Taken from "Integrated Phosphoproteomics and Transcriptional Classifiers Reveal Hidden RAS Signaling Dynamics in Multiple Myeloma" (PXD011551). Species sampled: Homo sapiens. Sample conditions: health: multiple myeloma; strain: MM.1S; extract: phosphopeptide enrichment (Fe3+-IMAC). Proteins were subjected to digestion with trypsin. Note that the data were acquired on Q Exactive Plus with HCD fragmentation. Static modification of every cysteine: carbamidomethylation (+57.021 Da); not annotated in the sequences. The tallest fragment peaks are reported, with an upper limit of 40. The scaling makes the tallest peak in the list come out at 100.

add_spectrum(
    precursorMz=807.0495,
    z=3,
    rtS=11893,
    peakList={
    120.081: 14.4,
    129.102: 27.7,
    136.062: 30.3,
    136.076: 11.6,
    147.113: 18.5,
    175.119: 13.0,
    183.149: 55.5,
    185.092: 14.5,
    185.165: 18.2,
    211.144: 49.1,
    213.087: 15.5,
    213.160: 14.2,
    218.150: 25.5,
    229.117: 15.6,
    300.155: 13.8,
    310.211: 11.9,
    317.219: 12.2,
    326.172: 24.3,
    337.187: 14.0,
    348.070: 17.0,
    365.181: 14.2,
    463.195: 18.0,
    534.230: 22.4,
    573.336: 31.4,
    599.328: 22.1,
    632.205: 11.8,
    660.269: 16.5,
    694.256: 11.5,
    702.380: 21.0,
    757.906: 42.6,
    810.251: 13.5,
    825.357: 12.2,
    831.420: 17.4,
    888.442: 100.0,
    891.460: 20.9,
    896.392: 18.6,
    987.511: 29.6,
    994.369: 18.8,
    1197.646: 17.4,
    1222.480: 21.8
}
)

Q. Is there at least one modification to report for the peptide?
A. Yes, the peptide has phosphorylation on S4.

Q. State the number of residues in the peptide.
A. Length: 24 residues.

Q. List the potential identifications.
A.
- EPGS[+79.9663]QACLAIDPLVGEEGGAAVAK (0.99)

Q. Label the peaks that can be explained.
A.
147.113 → y1 +K
218.150 → y2 +A
317.219 → y3 +V
573.336 → y7
702.380 → y8 +E
831.420 → y9 +E
888.442 → y10 +G
987.511 → y11 +V
1197.646 → y13 +PL
599.328 → y13²⁺
810.251 → b7
994.369 → b9 +LA
1222.480 → b11 +ID
129.102 → y1-H2O
632.205 → b6-H2O
825.357 → b8-H3PO4
896.392 → b9-H3PO4
183.149 → int PL-CO
185.092 → int DP-CO
185.165 → int LV-CO
211.144 → int PL
213.087 → int DP
213.160 → int LV
229.117 → int ID
300.155 → int AID
310.211 → int PLV
326.172 → int IDP

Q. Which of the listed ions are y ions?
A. y1, y2, y3, y7, y8, y9, y10, y11 and y13.

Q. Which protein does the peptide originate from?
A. Interleukin-17 receptor A (IL17RA, Q96F46), residues 626 to 649.

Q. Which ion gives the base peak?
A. The m/z 888.442 peak is y10, meaning the last 10 residues (GEEGGAAVAK), charge 1+.

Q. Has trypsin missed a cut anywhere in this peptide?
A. Zero.